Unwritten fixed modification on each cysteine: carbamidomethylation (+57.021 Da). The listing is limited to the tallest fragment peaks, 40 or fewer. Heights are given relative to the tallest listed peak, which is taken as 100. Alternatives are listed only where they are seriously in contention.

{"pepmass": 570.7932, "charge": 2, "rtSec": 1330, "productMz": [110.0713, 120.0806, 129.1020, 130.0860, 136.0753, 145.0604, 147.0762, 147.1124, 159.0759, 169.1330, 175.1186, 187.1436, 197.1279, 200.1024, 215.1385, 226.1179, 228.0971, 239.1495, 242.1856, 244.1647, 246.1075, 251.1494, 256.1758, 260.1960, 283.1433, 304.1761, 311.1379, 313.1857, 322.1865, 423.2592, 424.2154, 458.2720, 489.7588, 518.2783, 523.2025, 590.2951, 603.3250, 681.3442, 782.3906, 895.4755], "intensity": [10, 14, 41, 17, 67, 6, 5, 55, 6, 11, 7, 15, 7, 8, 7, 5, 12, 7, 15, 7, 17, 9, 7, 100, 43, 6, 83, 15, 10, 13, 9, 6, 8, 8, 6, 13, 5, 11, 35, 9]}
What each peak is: y1 +K 147.11 | y2 +L 260.20 | y4 +EE 518.28 | y5 +Y 681.34 | y6 +T 782.39 | y7 +I 895.48 | b2 +SG 145.06 | b3 +T 246.11 | y1-H2O 129.10 | y1-NH3 130.09 | y2-H2O 242.19 | y8-H2O++ 489.76 | b3-H2O 228.10 | internal GT 159.08 | internal TI-CO 187.14 | internal TI-H2O 197.13 | internal TI 215.14 | internal TYEE 523.20 | imm Y 136.08
Leading candidate: SGTITYEELK
Probability: 0.99
Calculated monoisotopic mass: 1139.5710 Da; Error: +0.7 ppm; Explained intensity: 60%; Backbone bonds with an ion: 7 of 9; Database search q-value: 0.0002; Observed mass: 1139.572 Da; Order not fixed by the main ion series: S1-G2

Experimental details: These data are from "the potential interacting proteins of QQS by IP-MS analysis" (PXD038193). Taxonomy: Arabidopsis thaliana. Conditions of this sample: material: anthers; time: flower stage 12-15; genotype: wild type; extract: anti-FLAG immunoprecipitation. Protease: trypsin. These are HCD spectra acquired on LTQ.